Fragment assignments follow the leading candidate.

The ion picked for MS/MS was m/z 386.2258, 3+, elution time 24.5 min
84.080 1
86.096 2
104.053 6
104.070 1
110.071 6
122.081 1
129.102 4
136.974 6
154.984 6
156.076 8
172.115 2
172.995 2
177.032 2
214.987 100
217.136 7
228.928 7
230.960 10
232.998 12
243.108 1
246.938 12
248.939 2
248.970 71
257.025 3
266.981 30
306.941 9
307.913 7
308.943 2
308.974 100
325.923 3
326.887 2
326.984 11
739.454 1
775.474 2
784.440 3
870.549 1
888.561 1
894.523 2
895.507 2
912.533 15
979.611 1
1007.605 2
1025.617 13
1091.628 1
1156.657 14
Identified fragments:
| m/z | ion |
|---|---|
| 84.080 | imm K-NH3 |
| 86.096 | imm L/I |
| 104.053 | imm M |
| 110.071 | imm H |
| 156.076 | y1 |
| 217.136 | a2 |
| 243.108 | y2 |
| 784.440 | y7 |
| 894.523 | y8-H2O |
| 895.507 | y8-NH3 |
| 912.533 | y8 |
| 1007.605 | y9-H2O |
| 1025.617 | y9 |
| 1156.657 | parent |
First choice: MLKGRKSLSH
Confidence: probable
Could also be: n/a
Modified residues: none | Elemental formula: C49H89N17O13S | Backbone bonds with an ion: 5 of 9 | Source protein: Large ribosomal subunit protein bL34m (MRPL34, Q9BQ48) | Observed mass: 1155.656 Da | Stretches of unproven order: G4-L8

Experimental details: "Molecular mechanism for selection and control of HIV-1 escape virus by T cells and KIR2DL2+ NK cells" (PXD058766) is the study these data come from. Species in the dataset: Homo sapiens and Human immunodeficiency virus 1. Recorded for this sample: strain: CD4.221-C*12:02; material: B lymphoblastoid cells; treatment: HIV-1 NL4-3 infection; genotype: virus wild type; time: 3 days post infection; extract: HLA class I peptides (W6/32 immunoprecipitation); fraction: even fraction pool. The peptides went into the measurement without being digested by a protease. The instrument used was Q Exactive HF.